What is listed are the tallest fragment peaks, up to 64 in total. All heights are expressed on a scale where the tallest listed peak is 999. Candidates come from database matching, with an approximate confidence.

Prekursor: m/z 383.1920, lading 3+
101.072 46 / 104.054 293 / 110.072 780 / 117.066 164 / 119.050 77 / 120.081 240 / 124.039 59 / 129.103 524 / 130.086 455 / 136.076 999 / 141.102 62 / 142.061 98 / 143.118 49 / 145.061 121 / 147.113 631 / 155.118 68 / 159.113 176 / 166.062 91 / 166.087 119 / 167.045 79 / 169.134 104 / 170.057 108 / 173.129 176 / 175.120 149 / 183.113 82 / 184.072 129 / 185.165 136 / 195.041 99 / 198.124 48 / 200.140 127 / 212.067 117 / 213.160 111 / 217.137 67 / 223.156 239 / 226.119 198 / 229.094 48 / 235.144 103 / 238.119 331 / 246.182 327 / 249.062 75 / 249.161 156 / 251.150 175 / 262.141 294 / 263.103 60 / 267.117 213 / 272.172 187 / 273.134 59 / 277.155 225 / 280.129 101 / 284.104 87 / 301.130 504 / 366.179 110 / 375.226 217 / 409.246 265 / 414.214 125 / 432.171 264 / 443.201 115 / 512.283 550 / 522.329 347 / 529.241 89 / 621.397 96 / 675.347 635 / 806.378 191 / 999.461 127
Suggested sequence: NNIMYHIDK (confidence 99%)
Modified residues: none; Molecular formula: C50H78N14O15S; Theoretical neutral mass: 1146.5492 Da; Precursor mass error: +4.3 ppm; Intensity explained: 47%; Cleavages seen: 6 of 8; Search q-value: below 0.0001; Protein match: FprA family A-type flavoprotein (FUT82_13570, A0A0B7GWN0); Position in protein: 236-244; Measured neutral mass: 1146.554 Da
Ions assigned:
101.072 46 unknown / 104.054 293 M immonium / 110.072 780 H immonium / 117.066 164 unknown / 119.050 77 unknown / 120.081 240 unknown / 124.039 59 unknown / 129.103 524 y1-H2O / 130.086 455 y1-NH3 / 136.076 999 Y immonium / 141.102 62 unknown / 142.061 98 unknown / 143.118 49 unknown / 145.061 121 unknown / 147.113 631 y1 / 155.118 68 unknown / 159.113 176 unknown / 166.062 91 unknown / 166.087 119 unknown / 167.045 79 unknown / 169.134 104 unknown / 170.057 108 unknown / 173.129 176 unknown / 175.120 149 unknown / 183.113 82 unknown / 184.072 129 unknown / 185.165 136 unknown / 195.041 99 unknown / 198.124 48 unknown / 200.140 127 unknown / 212.067 117 b2-NH3 / 213.160 111 unknown / 217.137 67 unknown / 223.156 239 unknown / 226.119 198 unknown / 229.094 48 b2 / 235.144 103 unknown / 238.119 331 unknown / 246.182 327 unknown / 249.062 75 unknown / 249.161 156 unknown / 251.150 175 unknown / 262.141 294 y2 / 263.103 60 unknown / 267.117 213 unknown / 272.172 187 unknown / 273.134 59 unknown / 277.155 225 unknown / 280.129 101 unknown / 284.104 87 unknown / 301.130 504 unknown / 366.179 110 internal HID / 375.226 217 y3 / 409.246 265 unknown / 414.214 125 internal YHI / 432.171 264 internal MYH / 443.201 115 unknown / 512.283 550 y4 / 522.329 347 unknown / 529.241 89 internal YHID / 621.397 96 unknown / 675.347 635 y5 / 806.378 191 unknown / 999.461 127 unknown

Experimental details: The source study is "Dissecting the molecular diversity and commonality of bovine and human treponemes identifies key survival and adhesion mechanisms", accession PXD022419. Experimental condition: material: cell pellet. Proteolytic enzyme: trypsin. Analysis was carried out on Q Exactive.